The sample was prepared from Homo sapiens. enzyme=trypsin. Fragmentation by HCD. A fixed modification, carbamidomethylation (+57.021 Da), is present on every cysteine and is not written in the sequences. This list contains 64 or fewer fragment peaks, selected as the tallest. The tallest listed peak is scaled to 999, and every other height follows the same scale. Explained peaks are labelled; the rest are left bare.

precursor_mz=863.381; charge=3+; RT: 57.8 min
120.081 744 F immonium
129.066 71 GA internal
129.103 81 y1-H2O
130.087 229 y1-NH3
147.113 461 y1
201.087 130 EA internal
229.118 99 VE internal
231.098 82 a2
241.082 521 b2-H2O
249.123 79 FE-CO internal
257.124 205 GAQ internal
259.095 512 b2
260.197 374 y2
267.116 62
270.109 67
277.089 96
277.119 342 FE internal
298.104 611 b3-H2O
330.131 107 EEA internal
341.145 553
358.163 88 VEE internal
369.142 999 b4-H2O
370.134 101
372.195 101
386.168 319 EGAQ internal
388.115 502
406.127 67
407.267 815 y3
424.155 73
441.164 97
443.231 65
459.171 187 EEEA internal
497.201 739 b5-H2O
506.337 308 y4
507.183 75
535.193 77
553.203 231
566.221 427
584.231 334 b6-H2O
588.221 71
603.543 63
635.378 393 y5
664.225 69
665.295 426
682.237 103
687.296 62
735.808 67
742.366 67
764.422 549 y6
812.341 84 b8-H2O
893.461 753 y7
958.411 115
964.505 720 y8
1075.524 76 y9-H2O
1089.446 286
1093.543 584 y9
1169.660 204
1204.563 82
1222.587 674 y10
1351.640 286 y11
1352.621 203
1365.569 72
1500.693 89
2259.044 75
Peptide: Q[Deamidated]EGAQSVEEMFEEEAEEEVFLK
Conf.: 0.50
Could also be: QEGAQSVEEMFEEEAEEEVFLK picked at isotope +1, 0.40; QEGAQ[Deamidated]SVEEMFEEEAEEEVFLK, 0.05